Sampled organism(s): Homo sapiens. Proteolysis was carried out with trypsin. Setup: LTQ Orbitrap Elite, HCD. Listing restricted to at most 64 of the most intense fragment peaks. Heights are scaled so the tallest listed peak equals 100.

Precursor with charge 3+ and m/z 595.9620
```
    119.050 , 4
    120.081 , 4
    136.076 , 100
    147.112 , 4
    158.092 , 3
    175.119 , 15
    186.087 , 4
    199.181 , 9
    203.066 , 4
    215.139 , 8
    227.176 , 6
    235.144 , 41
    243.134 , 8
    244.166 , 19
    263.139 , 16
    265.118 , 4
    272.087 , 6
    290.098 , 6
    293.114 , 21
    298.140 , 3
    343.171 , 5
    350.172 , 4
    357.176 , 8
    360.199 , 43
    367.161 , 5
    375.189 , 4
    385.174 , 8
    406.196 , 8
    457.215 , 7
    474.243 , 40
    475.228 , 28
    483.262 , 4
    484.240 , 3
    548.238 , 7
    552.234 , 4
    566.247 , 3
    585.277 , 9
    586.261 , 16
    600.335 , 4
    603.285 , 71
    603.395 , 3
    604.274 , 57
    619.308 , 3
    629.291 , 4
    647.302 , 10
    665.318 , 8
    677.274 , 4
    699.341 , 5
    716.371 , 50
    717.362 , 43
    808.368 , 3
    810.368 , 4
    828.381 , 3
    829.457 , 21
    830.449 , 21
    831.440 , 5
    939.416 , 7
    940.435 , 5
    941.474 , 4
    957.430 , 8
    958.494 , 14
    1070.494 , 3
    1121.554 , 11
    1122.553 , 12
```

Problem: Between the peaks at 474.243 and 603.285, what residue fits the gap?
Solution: For a gap of 129.042, the match is glutamate (E), with residue mass 129.043.

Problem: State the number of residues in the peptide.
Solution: 15 residues long.

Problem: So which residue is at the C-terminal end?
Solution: R, arginine.

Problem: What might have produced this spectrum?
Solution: VYSN(deam)SIYELLENGQR
Probability: 98%

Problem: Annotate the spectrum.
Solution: 136.076 immonium Y | 158.092 y1-NH3 | 175.119 y1 | 186.087 internal GQ | 199.181 internal LL-CO | 203.066 internal SN(deam) | 215.139 internal EL-CO | 227.176 internal LL | 235.144 a2 | 243.134 internal EL | 263.139 b2 | 265.118 internal YE-CO | 272.087 internal SN(deam)S-H2O | 290.098 internal SN(deam)S | 293.114 internal YE | 343.171 y3-NH3 | 350.172 b3 | 357.176 internal LEN | 360.199 y3 | 406.196 internal IYE | 457.215 y4-NH3 | 474.243 y4 | 552.234 b5 | 585.277 y5-H2O | 586.261 y5-NH3 | 603.285 y5 | 647.302 b6-H2O | 665.318 b6 | 699.341 y6-NH3 | 716.371 y6 | 810.368 b7-H2O | 828.381 b7 | 829.457 y7 | 939.416 b8-H2O | 941.474 y8-NH3 | 957.430 b8 | 958.494 y8 | 1070.494 b9 | 1121.554 y9 | 1122.553 y9 isotope

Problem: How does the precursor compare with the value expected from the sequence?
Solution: Calc. m/z 595.9600, error +3.4 ppm.